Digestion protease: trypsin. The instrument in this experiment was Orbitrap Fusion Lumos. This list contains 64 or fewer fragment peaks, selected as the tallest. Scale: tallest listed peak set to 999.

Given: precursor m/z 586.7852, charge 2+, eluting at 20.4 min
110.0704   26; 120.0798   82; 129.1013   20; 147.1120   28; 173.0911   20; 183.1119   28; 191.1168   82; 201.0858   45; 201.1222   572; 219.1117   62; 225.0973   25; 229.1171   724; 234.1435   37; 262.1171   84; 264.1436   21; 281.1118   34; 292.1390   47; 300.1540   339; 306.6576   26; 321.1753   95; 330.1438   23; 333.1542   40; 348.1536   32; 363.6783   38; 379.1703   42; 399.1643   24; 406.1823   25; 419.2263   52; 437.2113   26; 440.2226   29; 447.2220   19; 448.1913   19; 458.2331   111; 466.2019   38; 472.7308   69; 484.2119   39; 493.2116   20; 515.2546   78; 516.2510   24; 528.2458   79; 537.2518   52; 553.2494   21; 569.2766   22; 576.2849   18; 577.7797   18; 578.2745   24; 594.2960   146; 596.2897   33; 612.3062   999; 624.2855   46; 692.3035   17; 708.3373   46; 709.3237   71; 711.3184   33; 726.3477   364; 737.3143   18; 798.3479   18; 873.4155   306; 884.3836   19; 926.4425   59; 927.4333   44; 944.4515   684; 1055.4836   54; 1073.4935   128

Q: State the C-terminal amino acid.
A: Lysine [K].

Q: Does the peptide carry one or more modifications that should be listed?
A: No modifications to list.

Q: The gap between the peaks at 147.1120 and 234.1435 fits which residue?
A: The gap equals 87.0315 and corresponds to serine (S), which has a residue mass of 87.0320.

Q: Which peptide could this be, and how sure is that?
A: VEAFNPGHSSK
How sure: confident, 99%
Close rivals: n/a

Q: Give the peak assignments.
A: 147.1120 [y1 +K]; 234.1435 [y2 +S]; 321.1753 [y3 +S]; 458.2331 [y4 +H]; 515.2546 [y5 +G]; 612.3062 [y6 +P]; 306.6576 [y6++]; 726.3477 [y7 +N]; 363.6783 [y7++]; 873.4155 [y8 +F]; 437.2113 [y8++]; 944.4515 [y9 +A]; 472.7308 [y9++]; 1073.4935 [y10 +E]; 537.2518 [y10++]; 229.1171 [b2 +VE]; 300.1540 [b3 +A]; 447.2220 [b4 +F]; 129.1013 [y1-H2O]; 440.2226 [y4-H2O]; 594.2960 [y6-H2O]; 708.3373 [y7-H2O]; 709.3237 [y7-NH3]; 926.4425 [y9-H2O]; 927.4333 [y9-NH3]; 1055.4836 [y10-H2O]; 528.2458 [y10-H2O++]; 201.1222 [a2]; 419.2263 [a4]; 577.7797 [p-H2O++]; 578.2745 [p-NH3++]; 173.0911 [internal EA-CO]; 191.1168 [internal AF-CO]; 201.0858 [internal EA]; 219.1117 [internal AF]; 225.0973 [internal HS]; 262.1171 [internal FN]; 292.1390 [internal PGH]; 330.1438 [internal EAF-H2O]; 333.1542 [internal AFN]; 348.1536 [internal EAF]; 379.1703 [internal PGHS]; 406.1823 [internal NPGH]; 466.2019 [internal PGHSS]; 110.0704 [imm. H]; 120.0798 [imm. F]

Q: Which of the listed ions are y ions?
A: y1, y2, y3, y4, y5, y6, y7, y8, y9 and y10.